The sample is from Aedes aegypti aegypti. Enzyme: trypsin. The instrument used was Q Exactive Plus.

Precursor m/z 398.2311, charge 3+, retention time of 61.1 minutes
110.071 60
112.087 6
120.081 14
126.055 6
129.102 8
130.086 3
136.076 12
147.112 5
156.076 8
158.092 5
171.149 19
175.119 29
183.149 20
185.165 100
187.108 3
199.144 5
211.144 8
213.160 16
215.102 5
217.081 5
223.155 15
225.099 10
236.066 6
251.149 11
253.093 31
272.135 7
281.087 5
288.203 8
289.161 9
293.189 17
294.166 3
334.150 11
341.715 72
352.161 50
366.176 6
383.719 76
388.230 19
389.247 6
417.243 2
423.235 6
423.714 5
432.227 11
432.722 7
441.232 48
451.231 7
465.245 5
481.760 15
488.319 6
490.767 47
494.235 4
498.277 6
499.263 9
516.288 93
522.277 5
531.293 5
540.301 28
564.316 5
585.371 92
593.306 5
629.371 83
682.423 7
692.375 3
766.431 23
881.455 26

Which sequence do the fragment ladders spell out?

Taking the precursor at m/z 398.2311 with its charge of 3+, we get a neutral mass of 1191.671 Da.

y-ion series, C-terminus onward, starting at 19.018 (water plus a proton):
y1 175.119: +156.101 = R
y2 289.161: +114.042 = N
y3 388.230: +99.069 = V
y4 516.288: +128.058 = Q
y5 629.371: +113.083 = L/I
y6 766.431: +137.060 = H
y7 881.455: +115.024 = D
Last y ion to MH+: 311.22 = an unread stretch

b series, N-terminal residue first, counted from a proton (1.007):
b2 213.160: +212.153 = a mass that would fit L/I + V
b 564.316: +351.156 = an unread stretch

Joining the ladders at b 213.160 and y 881.455: 99.07 = V

From these steps alone: [212.153]VDHLQVNR. Any L could be I.

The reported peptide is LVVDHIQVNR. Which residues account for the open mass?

LV accounts for the 212.153 gap (calc. 212.152).
Whole peptide: calculated 1191.672 Da, measured 1191.671.

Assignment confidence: secure, 99%
Interpreted peaks: 110.071 H immonium, 112.087 R-NH3 immonium, 158.092 y(1)-NH3, 171.149 int(VV-CO), 175.119 y(1), 185.165 a(2), 187.108 int(VD-CO), 199.144 int(VV), 213.160 b(2), 215.102 int(VD), 223.155 int(HI-CO), 225.099 int(DH-CO), 251.149 int(HI), 253.093 int(DH), 272.135 y(2)-NH3, 289.161 y(2), 352.161 int(VDH), 366.176 int(DHI), 383.719 y(6)^2, 388.230 y(3), 432.227 y(7)-H2O^2, 432.722 y(7)-NH3^2, 441.232 y(7)^2, 451.231 int(VVDH), 465.245 int(VDHI), 481.760 y(8)-H2O^2, 490.767 y(8)^2, 494.235 int(DHIQ), 498.277 y(4)-H2O, 499.263 y(4)-NH3, 516.288 y(4), 531.293 y(9)-H2O^2, 540.301 y(9)^2, 564.316 b(5), 629.371 y(5), 766.431 y(6), 881.455 y(7)